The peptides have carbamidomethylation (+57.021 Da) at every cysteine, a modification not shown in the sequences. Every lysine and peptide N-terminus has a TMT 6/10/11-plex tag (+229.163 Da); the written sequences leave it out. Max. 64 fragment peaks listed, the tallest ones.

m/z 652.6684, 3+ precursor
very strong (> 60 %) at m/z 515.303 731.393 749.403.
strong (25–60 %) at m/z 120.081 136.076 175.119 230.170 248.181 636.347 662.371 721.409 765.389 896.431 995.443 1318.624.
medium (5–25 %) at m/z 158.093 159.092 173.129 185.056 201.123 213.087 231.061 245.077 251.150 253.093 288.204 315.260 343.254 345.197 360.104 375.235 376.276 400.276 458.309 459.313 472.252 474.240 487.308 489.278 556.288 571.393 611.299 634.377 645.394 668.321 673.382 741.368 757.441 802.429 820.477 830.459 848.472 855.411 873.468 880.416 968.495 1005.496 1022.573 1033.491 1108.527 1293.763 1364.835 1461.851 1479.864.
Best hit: LGDFSVIDDEFNSIR (high)
Mods: only the fixed ones; Calculated monoisotopic mass: 1954.9839 Da; Mass error: -0.3 ppm; Explained intensity: 67%; Bond coverage: 14 of 14; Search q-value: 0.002; Neutral mass: 1954.983 Da; Stretches of unproven order: none
What each peak is: y(1) (175.119) | y(2) (288.204) | y(3) (375.235) | y(4) (489.278) | y(5) (636.347) | y(6) (765.389) | y(7) (880.416) | y(8) (995.443) | y(9) (1108.527) | b(1) (343.254) | b(2) (400.276) | b(3) (515.303) | b(4) (662.371) | b(5) (749.403) | b(6) (848.472) | y(1)-NH3 (158.093) | y(4)-NH3 (472.252) | b(5)-H2O (731.393) | b(6)-H2O (830.459) | a(1) (315.260) | a(3) (487.308) | a(4) (634.377) | a(5) (721.409) | a(6) (820.477) | int(SI-CO) (173.129) | int(SI) (201.123) | int(DD) (231.061) | int(DE) (245.077) | int(DDE) (360.104) | imm(F) (120.081) | cleaved tag (230.170)

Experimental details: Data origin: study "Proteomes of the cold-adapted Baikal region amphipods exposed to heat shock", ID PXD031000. Proteins were cut into peptides with trypsin. The instrument in this experiment was Q Exactive. These are deconvoluted peaks, so an ion of higher charge, the precursor included, can appear at its 1+ m/z.